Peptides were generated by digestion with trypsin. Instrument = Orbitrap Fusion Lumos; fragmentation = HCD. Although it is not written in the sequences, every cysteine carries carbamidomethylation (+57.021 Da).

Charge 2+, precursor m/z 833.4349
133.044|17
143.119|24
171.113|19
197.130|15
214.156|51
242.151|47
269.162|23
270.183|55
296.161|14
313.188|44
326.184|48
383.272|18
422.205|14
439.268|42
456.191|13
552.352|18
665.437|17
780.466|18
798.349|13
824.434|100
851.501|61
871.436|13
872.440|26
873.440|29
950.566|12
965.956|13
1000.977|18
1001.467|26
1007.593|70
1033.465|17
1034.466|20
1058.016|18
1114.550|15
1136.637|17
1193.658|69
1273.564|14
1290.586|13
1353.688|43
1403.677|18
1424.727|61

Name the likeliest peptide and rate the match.
QLACGEGVADLIIGHL
Chance of being right: 0.99

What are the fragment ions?
133.044 imm C(cam)
143.119 int VA-28
171.113 int VA
214.156 a2
242.151 b2
269.162 y2
296.161 b3-17
313.188 b3
326.184 y3
439.268 y4
456.191 b4-17
552.352 y5
665.437 y6
780.466 y7
798.349 b8-17
824.434 prec-18^2+
851.501 y8
950.566 y9
1007.593 y10
1136.637 y11
1193.658 y12
1353.688 y13
1424.727 y14

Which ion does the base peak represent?
m/z 824.434: prec-18^2+, the whole peptide after loss of water.

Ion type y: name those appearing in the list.
y2, y3, y4, y5, y6, y7, y8, y9, y10, y11, y12, y13 and y14.

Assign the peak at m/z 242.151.
The ion observed at m/z 242.151 is b2. It represents the first 2 residues (QL), charge 1+.

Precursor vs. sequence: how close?
The theoretical m/z is 833.4351, which gives an error of -0.2 ppm.